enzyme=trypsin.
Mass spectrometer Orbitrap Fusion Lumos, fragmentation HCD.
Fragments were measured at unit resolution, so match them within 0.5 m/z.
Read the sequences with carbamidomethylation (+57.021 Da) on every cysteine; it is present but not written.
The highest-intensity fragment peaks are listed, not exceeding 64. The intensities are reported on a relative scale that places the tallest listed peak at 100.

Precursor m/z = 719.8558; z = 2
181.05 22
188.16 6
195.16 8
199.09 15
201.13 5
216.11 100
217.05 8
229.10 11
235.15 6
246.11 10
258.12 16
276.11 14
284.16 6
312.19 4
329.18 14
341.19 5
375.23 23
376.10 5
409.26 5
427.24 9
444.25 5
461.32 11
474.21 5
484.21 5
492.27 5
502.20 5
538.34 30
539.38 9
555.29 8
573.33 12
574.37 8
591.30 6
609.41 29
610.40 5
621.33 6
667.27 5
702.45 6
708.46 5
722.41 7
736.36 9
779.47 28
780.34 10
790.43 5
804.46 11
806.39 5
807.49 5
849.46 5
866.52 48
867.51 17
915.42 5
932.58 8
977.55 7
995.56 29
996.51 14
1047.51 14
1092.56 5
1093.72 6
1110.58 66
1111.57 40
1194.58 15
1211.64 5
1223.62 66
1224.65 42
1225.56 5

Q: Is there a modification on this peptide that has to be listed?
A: No, nothing to report.

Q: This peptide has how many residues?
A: It has 13 residues.

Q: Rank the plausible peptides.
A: SQLDESGIAYVEK
P(correct): 99%

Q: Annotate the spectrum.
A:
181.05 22 ?
188.16 6 a2
195.16 8 ?
199.09 15 b2-NH3
201.13 5 ?
216.11 100 b2
217.05 8 ?
229.10 11 ?
235.15 6 ?
246.11 10 ?
258.12 16 y2-H2O
276.11 14 y2
284.16 6 ?
312.19 4 b3-NH3
329.18 14 b3
341.19 5 ?
375.23 23 y3
376.10 5 y3 isotope
409.26 5 ?
427.24 9 b4-NH3
444.25 5 b4
461.32 11 ?
474.21 5 ?
484.21 5 ?
492.27 5 ?
502.20 5 ?
538.34 30 y4
539.38 9 y4 isotope
555.29 8 b5-H2O
573.33 12 b5
574.37 8 ?
591.30 6 y5-H2O
609.41 29 y5
610.40 5 y5 isotope
621.33 6 ?
667.27 5 ?
702.45 6 ?
708.46 5 ?
722.41 7 y6
736.36 9 ?
779.47 28 y7
780.34 10 y7 isotope
790.43 5 ?
804.46 11 ?
806.39 5 ?
807.49 5 ?
849.46 5 y8-NH3
866.52 48 y8
867.51 17 y8 isotope
915.42 5 ?
932.58 8 ?
977.55 7 y9-H2O
995.56 29 y9
996.51 14 y9 isotope
1047.51 14 b10-NH3
1092.56 5 y10-H2O
1093.72 6 ?
1110.58 66 y10
1111.57 40 y10 isotope
1194.58 15 ?
1211.64 5 ?
1223.62 66 y11
1224.65 42 y11 isotope
1225.56 5 ?

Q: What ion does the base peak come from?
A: The ion at m/z 216.11 is b2, corresponding to the first 2 residues (SQ), charge 1+.

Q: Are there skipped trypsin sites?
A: Missed cleavages: none.

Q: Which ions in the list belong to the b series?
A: b2, b3, b4 and b5.